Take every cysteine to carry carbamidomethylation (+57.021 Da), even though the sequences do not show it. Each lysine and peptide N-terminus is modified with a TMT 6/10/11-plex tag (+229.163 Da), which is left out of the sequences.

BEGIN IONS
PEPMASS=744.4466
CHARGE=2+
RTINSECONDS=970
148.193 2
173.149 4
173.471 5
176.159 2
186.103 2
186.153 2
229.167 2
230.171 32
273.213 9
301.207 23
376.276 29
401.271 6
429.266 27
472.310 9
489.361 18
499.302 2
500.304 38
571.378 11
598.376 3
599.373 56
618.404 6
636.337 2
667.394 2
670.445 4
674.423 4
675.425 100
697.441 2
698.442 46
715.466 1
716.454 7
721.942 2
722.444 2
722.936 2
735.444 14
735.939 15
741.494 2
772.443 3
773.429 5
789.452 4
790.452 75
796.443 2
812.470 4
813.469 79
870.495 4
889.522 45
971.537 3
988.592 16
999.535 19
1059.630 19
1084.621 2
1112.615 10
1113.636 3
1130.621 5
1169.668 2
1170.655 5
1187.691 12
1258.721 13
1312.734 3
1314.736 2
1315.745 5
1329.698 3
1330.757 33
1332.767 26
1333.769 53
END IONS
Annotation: {"y1 +K": 376.276, "y2 +I": 489.361, "y3 +E": 618.404, "y4 +G": 675.425, "y5 +N[Deamidated]": 790.452, "y6 +V": 889.522, "y7 +V": 988.592, "y8 +A": 1059.630, "y9 +Q": 1187.691, "b1 +A": 301.207, "b2 +Q": 429.266, "b3 +A": 500.304, "b4 +V": 599.373, "b5 +V": 698.442, "b6 +N[Deamidated]": 813.469, "b7 +G": 870.495, "b8 +E": 999.535, "b9 +I": 1112.615, "y5-18": 772.443, "y5-17": 773.429, "y9-18": 1169.668, "y9-17": 1170.655, "b6-17": 796.443, "a1": 273.213, "a2": 401.271, "a3": 472.310, "a4": 571.378, "a5": 670.445, "a8": 971.537, "a9": 1084.621, "parent-18^2+": 735.444, "parent-17^2+": 735.939, "cleaved tag": 230.171}
Best hit: AQAVVN[Deamidated]GEIK 0.99
Formula: C60[13C]8H116N14[15N]2O20
Precursor mass error: +1.7 ppm

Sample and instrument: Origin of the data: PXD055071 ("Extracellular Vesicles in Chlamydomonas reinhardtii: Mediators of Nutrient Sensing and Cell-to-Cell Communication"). Biological source: Chlamydomonas reinhardtii. Sample details: material: extracellular vesicles from culture medium. The digest was prepared with trypsin. Precursors were fragmented using HCD; instrument: Orbitrap Fusion.